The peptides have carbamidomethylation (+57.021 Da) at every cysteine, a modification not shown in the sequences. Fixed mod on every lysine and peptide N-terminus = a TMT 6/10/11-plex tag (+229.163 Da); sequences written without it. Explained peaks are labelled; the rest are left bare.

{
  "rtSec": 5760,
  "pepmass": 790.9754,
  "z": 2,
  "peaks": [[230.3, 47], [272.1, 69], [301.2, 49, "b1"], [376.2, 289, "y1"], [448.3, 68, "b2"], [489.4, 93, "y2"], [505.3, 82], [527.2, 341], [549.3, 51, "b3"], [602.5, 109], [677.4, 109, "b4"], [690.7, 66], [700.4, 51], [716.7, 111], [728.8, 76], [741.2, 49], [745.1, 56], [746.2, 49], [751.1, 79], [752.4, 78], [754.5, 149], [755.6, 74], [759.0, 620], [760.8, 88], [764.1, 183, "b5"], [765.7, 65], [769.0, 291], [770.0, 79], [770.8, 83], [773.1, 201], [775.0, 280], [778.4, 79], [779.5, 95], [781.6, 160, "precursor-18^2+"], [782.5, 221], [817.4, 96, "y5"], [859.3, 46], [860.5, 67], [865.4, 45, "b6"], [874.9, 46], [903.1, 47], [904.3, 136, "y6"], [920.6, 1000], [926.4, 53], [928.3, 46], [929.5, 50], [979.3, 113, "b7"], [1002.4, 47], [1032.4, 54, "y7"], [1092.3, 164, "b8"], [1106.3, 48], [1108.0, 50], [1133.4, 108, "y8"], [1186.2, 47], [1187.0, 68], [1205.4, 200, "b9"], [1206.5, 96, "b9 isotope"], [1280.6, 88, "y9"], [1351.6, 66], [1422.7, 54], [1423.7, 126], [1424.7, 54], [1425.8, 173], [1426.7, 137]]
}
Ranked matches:
1. AFTQSTNLIK - 99%
Formula: C66[13C]8H123N15[15N]2O20 | Monoisotopic mass: 1579.9339 Da | Mass error: +1.5 ppm | Share of listed intensity explained: 27% | Bond coverage: 9 of 9 | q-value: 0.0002 | Protein match: Zinc finger protein 629 (ZNF629, Q9UEG4) | Protein's organism: Homo sapiens | Precursor neutral mass: 1579.936 Da

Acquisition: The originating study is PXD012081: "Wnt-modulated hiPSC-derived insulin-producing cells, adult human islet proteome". Sample source (organism): Homo sapiens. Conditions of this sample: run type: fraction series; material: hiPSC-derived pancreatic endocrine cells and adult pancreatic islets (mixed in TMT pool); extract: basic pH reversed-phase peptide fraction. Proteolysis was carried out with trypsin. The peptide ions were fragmented by CID; the mass spectrometer was Orbitrap Fusion. Expect fragment mass errors of up to 0.5 m/z.